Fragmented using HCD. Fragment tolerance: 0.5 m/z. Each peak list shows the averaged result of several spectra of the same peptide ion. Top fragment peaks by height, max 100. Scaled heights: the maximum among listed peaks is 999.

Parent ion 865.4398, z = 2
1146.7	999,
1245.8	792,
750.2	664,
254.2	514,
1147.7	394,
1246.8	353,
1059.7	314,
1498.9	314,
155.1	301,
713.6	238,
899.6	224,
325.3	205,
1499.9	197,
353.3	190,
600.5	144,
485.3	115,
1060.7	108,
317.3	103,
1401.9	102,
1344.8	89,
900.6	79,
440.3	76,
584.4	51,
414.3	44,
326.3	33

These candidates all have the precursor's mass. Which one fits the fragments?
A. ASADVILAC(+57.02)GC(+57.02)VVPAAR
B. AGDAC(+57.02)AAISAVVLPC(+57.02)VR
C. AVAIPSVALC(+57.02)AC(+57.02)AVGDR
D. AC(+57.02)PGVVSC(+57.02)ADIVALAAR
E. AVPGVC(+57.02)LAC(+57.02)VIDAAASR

AC(+57.02)PGVVSC(+57.02)ADIVALAAR, choice D. b and y ions matched to peaks: 3 for A, 0 for B, 0 for C, 14 for D and 3 for E.

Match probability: 99%
Peak identities: 317.3 -> y3 | 600.5 -> y6 | 713.6 -> y7 | 414.3 -> y8++ | 899.6 -> y9 | 1059.7 -> y10 | 1146.7 -> y11 | 1245.8 -> y12 | 1344.8 -> y13 | 1401.9 -> y14 | 1498.9 -> y15 | 750.2 -> y15++ | 485.3 -> b5 | 584.4 -> b6 | 900.6 -> y9 isotope | 1060.7 -> y10 isotope | 1147.7 -> y11 isotope | 1246.8 -> y12 isotope | 1499.9 -> y15 isotope